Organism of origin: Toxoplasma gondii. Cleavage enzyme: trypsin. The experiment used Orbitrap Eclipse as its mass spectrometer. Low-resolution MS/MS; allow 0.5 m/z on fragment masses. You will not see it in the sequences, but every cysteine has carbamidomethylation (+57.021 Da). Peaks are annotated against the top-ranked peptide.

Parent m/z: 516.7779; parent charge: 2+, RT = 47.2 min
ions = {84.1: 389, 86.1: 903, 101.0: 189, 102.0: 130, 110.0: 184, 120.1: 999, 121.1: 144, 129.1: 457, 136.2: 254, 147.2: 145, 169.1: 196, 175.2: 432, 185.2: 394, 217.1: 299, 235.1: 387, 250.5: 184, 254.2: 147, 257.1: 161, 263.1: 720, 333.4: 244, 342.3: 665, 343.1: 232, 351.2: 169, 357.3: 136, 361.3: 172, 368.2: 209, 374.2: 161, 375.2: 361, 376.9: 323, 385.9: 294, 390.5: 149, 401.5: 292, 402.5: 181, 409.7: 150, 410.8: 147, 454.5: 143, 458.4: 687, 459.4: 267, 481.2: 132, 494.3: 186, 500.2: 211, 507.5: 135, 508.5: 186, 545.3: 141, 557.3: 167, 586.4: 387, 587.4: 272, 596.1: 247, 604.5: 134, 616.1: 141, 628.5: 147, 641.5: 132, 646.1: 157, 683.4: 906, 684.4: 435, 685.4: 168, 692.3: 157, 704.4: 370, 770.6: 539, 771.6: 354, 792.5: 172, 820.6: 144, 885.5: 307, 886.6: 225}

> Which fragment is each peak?
175.2 y(1), 401.5 y(3), 458.4 y(4), 586.4 y(5), 683.4 y(6), 342.3 y(6)++, 770.6 y(7), 385.9 y(7)++, 885.5 y(8), 263.1 b(2), 557.3 b(5)-H2O, 235.1 a(2), 86.1 immonium L/I, 459.4 y(4) isotope, 684.4 y(6) isotope, 886.6 y(8) isotope

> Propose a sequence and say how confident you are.
FDSPQGLIR (confident, 99%)

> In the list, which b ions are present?
b2.

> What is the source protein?
Polypeptide n-acetylgalactosaminyltransferase 12, putative (TGME49_258770, A0A125YYQ7), residues 218 to 226.

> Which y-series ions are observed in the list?
y1, y3, y4, y5, y6, y7 and y8.